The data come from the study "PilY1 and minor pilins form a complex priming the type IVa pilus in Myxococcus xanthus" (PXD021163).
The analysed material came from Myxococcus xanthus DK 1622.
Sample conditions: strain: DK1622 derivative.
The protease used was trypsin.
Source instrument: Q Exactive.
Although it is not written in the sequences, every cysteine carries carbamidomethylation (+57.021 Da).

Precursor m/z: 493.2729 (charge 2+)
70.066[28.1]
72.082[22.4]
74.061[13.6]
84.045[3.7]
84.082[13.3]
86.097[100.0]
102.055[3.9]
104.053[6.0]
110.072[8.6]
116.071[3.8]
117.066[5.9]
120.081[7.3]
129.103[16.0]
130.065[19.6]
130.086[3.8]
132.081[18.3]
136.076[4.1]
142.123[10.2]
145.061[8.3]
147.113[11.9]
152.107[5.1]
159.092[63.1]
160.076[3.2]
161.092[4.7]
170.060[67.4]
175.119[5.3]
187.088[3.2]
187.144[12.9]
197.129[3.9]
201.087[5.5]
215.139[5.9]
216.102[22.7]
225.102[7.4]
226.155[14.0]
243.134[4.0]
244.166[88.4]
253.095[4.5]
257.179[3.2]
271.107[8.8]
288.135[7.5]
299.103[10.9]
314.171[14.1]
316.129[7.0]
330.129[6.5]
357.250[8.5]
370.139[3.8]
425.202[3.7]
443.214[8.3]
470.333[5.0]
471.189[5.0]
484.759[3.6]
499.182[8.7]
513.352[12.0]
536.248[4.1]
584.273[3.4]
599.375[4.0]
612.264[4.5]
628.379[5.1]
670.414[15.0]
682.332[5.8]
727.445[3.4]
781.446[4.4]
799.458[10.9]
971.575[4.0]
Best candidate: WEAELLPK
Match probability: 99%
Modifications: none; Precursor mass error: +3.3 ppm; Explained intensity: 56%; Backbone bonds with an ion: 7 of 7; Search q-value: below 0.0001; Neutral mass: 984.531 Da; Residues the ladder does not order: none
Ions assigned: 147.113 y1 +K, 244.166 y2 +P, 357.250 y3 +L, 470.333 y4 +L, 599.375 y5 +E, 670.414 y6 +A, 799.458 y7 +E, 316.129 b2 +WE, 129.103 y1-H2O, 130.086 y1-NH3, 226.155 y2-H2O, 781.446 y7-H2O, 288.135 a2, 484.759 precursor-NH3²⁺, 201.087 int(EA), 215.139 int(EL-CO), 243.134 int(EL), 314.171 int(AEL), 330.129 int(EAE), 443.214 int(EAEL), 70.066 imm P, 84.045 imm E-H2O, 84.082 imm K-NH3, 86.097 imm L/I, 102.055 imm E, 159.092 imm W